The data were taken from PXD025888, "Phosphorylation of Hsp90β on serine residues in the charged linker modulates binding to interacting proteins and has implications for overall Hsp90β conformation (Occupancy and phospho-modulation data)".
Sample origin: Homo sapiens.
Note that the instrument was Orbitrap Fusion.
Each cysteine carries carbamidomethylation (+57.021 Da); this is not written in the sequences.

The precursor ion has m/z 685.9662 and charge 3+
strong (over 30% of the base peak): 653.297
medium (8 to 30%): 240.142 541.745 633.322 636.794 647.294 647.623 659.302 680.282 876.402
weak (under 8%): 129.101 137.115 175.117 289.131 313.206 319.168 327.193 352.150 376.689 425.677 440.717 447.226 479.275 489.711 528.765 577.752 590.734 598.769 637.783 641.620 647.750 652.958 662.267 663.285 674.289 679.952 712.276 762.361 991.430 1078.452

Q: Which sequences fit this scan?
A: RRPS(+79.97)GSEQSDNESVQSGR, probability 95%

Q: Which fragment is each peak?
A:
y(1)+ +R: 175.117
y(3)+ +SG: 319.168
y(4)+ +Q: 447.226
y(6)+ +SV: 633.322
y(7)+ +E: 762.361
y(8)+ +N: 876.402
y(9)+ +D: 991.430
b(2)+ +RR: 313.206
b(4)++ +PS(+79.97): 289.131
b(7)++ +GSE: 425.677
b(8)++ +Q: 489.711
b(10)++ +SD: 590.734
b(11)++ +N: 647.750
b(12)++ +E: 712.276
b(4)-H3PO4+: 479.275
b(4)-H3PO4++: 240.142
b(6)-H2O++: 352.150
b(7)-H3PO4++: 376.689
b(8)-H3PO4++: 440.717
b(10)-H3PO4++: 541.745
b(11)-H3PO4++: 598.769
b(12)-H3PO4++: 663.285
parent-H3PO4+++: 653.297
parent-H2O+++: 679.952
parent-NH3+++: 680.282

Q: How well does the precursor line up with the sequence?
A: theoretical_mz=685.9662; error=0.0 ppm.